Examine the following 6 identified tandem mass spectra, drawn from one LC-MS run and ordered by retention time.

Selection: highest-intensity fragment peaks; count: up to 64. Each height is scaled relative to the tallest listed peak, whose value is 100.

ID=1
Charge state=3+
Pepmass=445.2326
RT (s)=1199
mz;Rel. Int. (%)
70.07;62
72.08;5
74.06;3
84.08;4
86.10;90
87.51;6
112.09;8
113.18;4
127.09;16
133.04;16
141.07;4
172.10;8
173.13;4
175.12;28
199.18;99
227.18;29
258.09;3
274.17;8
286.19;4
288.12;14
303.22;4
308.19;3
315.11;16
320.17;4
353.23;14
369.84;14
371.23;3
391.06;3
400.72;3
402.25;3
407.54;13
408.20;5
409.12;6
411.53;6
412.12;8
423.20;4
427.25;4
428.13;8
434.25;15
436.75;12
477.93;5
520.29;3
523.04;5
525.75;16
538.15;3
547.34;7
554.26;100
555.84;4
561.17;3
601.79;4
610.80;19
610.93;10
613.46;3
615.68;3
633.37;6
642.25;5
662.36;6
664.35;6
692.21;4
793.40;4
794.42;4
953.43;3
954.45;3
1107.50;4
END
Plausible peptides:
1. LLGPC[Carbamidomethyl]MDIMKR - secure
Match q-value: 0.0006
Organism: Equus caballus
Neutral mass: 1332.676 Da
Ions assigned:
554.26 y9(2+)
199.18 a2
86.10 imm(L/I)
70.07 imm(P)
227.18 b2
175.12 y1
610.80 y10(2+)
133.04 imm(C(cam))
315.11 internal-GPC[Carbamidomethyl]
525.75 y8(2+)
434.25 y3
369.84 y9(3+)
407.54 y10(3+)
112.09 imm(R-17)
274.17 y4(2+)
547.34 y4
662.36 y5
286.19 y2-17
601.79 y10-18(2+)
793.40 y6
84.08 imm(K-17)
303.22 y2
1107.50 y9
953.43 y7

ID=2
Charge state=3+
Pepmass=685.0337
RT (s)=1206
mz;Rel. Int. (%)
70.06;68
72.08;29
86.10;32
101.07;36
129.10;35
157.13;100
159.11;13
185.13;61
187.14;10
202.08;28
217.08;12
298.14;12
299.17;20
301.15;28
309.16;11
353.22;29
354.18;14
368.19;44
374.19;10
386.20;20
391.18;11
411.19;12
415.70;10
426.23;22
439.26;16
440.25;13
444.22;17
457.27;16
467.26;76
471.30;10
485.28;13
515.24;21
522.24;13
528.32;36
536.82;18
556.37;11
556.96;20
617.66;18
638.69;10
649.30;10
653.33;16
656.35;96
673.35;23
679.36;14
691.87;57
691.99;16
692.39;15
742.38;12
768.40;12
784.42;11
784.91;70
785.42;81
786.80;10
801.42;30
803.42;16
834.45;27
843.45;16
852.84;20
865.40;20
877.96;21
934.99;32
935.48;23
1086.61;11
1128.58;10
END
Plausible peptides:
1. ALNSVWAPQTAITGDGPAKR - secure
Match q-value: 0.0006
Organism: Equus caballus
Neutral mass: 2052.079 Da
Ions assigned:
157.13 a2
656.35 y13(2+)
467.26 b5-18
784.91 y15(2+)
70.06 imm(P)
185.13 b2
691.87 y14(2+)
368.19 b4-18
528.32 y5
101.07 imm(Q)
934.99 y18(2+)
86.10 imm(L/I)
801.42 y8
72.08 imm(V)
301.15 internal-NSV
202.08 internal-NS
834.45 y16(2+)
877.96 y17(2+)
386.20 b4
299.17 b3
653.33 b6-18
679.36 parent-17(3+)
485.28 b5
742.38 b7
1086.61 y11
471.30 y4

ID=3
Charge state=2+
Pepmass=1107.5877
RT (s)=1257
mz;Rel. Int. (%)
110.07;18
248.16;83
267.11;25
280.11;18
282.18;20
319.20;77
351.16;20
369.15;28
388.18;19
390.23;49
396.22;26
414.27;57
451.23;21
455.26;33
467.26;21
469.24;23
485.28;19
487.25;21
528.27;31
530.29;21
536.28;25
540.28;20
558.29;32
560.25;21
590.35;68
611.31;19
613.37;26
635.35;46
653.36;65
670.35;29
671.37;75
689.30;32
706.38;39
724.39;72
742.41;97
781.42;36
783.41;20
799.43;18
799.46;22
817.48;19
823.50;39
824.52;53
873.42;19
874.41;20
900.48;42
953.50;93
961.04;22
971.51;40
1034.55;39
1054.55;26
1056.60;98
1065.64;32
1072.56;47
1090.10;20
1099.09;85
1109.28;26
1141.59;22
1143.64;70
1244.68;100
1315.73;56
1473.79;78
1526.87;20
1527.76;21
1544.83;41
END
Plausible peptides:
1. FFQHEALFENKPLAQGPLK - probable
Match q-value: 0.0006
Organism: Equus caballus
Neutral mass: 2213.161 Da
Ions assigned:
1099.09 parent-17(2+)
671.37 y12(2+)
414.27 y4
1034.55 b18(2+)
823.50 y8
1065.64 y10
689.30 b5
613.37 y6
560.25 b4
874.41 b7 M+1
873.42 b7
110.07 imm(H)
Looks chimeric with: GAATSVAIAGTATSPAAGAVSLAATK [z=2] - y2 248.16, b6 487.25, b7 558.29, y6 590.35, b9 742.41, b10 799.43, y9 817.48, b11 900.48, b12 971.51, y12 1056.60, b13 1072.56, y13 1143.64, y14 1244.68, y15 1315.73, y17 1473.79, y18 1544.83

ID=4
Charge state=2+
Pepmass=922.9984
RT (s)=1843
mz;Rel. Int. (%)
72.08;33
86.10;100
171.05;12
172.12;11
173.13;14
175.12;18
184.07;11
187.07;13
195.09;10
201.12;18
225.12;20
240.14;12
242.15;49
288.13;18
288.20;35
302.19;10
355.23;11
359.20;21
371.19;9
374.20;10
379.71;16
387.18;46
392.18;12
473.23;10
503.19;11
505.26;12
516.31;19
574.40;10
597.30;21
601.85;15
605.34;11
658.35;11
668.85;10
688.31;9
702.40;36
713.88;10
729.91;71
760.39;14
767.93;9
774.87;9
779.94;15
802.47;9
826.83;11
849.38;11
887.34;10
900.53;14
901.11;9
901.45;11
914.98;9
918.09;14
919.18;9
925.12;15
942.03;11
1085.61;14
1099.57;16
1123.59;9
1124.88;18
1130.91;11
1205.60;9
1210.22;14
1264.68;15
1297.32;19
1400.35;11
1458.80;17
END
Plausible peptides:
1. VTGEPLYNAVVWLDLR - secure
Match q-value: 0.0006
Organism: Equus caballus
Neutral mass: 1843.982 Da
Ions assigned:
86.10 imm(L/I)
729.91 y12(2+)
387.18 b4
702.40 y5
288.20 y2
72.08 imm(V)
516.31 y4
175.12 y1
201.12 b2
1458.80 y12
900.53 y7
173.13 a2
1085.61 y9
760.39 b7
240.14 b3-18
658.35 internal-PLYNAV

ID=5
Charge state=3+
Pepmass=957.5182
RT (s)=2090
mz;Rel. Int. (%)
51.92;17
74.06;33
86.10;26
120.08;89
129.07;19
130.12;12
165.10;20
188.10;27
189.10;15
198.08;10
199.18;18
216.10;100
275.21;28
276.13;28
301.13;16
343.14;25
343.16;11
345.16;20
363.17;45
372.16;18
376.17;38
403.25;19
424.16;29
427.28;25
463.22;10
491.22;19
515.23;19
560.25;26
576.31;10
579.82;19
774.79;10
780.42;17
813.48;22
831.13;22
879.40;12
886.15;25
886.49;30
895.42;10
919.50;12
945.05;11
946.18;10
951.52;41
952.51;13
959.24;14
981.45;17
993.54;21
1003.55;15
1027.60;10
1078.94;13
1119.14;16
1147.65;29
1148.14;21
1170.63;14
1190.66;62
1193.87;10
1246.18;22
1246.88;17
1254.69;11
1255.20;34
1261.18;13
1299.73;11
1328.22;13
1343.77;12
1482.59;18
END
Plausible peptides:
1. NTFQSGFLSILYSIGSKPLQIWDKK - probable
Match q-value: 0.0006
Organism: Equus caballus
Neutral mass: 2869.533 Da
Ions assigned:
216.10 b2
120.08 imm(F)
1190.66 y21(2+)
363.17 b3
951.52 parent-18(3+)
74.06 y1(2+)
276.13 internal-FQ
275.21 y2
188.10 a2
86.10 imm(L/I)
560.25 b5-18
1246.18 y22-17(2+)
1148.14 b21(2+)
345.16 b3-18
491.22 b4
1328.22 y23(2+)
919.50 y24(3+)
945.05 y16(2+)
1299.73 y11
1254.69 y22(2+)
895.42 b8
576.31 y4
1027.60 y8

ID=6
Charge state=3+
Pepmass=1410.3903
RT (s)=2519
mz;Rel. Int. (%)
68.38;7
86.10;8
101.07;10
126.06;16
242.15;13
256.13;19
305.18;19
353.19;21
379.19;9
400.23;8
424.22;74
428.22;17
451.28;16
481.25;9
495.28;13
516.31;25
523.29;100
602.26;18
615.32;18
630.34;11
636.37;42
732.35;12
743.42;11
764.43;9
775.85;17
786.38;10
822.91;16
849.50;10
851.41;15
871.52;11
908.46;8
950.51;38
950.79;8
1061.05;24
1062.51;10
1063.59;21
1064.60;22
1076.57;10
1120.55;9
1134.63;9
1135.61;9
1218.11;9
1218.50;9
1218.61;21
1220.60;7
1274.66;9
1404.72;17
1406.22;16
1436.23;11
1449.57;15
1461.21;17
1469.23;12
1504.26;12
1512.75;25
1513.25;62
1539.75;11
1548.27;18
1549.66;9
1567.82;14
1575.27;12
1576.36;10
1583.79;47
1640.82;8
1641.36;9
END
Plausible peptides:
1. [Gln->pyro-Glu]-QLQAVLQWIAASQFNIPTLYFLGDDDGQLEKLPEVSAK - probable
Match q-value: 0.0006
Organism: Equus caballus
Neutral mass: 4228.149 Da
Ions assigned:
523.29 b5
424.22 b4
1513.25 y27(2+) M+1
1583.79 y29(2+)
636.37 b6
950.51 b8
1512.75 y27(2+)
1064.60 b9 M+1
1218.61 y22(2+) M+1
353.19 b3
1063.59 b9
305.18 y3
1548.27 y28(2+)
1404.72 parent-17(3+)
1567.82 b14
242.15 internal-LQ
1469.23 y26(2+)
1575.27 y29-17(2+)
1539.75 y28-17(2+)
871.52 y8
630.34 y6
743.42 y7
1062.51 y19(2+)
101.07 imm(Q)
1218.11 y22(2+)
1134.63 b10
764.43 b7
1274.66 y23(2+)
86.10 imm(L/I)

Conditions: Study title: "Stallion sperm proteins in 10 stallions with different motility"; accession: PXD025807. Sample organism: Equus caballus. Experimental condition: material: spermatozoa; method: reversed-phase UHPLC, positive ESI, Q-TOF, auto MS/MS, label-free. The digesting enzyme was trypsin. Which fragmentation method? CID.